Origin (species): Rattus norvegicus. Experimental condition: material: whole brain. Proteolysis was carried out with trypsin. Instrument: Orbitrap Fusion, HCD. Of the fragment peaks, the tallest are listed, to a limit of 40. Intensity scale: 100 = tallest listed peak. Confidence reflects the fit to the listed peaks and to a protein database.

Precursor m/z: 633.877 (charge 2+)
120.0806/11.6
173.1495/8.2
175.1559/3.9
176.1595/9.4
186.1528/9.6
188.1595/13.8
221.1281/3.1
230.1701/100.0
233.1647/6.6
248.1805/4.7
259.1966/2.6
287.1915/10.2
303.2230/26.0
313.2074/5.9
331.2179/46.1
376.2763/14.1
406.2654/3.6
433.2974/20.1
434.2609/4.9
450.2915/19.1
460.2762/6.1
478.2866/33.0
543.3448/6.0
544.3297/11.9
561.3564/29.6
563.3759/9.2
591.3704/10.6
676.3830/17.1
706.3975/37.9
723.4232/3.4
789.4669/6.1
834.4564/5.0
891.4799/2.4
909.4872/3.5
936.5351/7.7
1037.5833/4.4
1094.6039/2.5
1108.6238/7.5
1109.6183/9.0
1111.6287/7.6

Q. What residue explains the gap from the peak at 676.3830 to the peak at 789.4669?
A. A residue mass of 113.0841, that of leucine or isoleucine (L/I), matches the observed gap of 113.0839.

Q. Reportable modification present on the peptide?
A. Reportable modification: yes; a TMT 6/10/11-plex tag on the N-terminus and a TMT 6/10/11-plex tag on K7.

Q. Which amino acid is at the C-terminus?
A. Lysine (K)

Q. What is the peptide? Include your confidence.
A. [TMT6plex]-TFIDQGK[TMT6plex]
Est. probability: 99%
Could also be: none

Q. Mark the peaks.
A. {"y1": 376.2763, "y2": 433.2974, "y3": 561.3564, "y4": 676.3830, "y5": 789.4669, "y6": 936.5351, "b1": 331.2179, "b2": 478.2866, "b3": 591.3704, "b4": 706.3975, "b5": 834.4564, "b6": 891.4799, "y3-H2O": 543.3448, "y3-NH3": 544.3297, "b2-H2O": 460.2762, "a1": 303.2230, "a2": 450.2915, "a3": 563.3759, "imm(F)": 120.0806, "whole tag": 230.1701}

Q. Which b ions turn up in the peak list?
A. b1, b2, b3, b4, b5 and b6.

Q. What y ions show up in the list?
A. y1, y2, y3, y4, y5 and y6.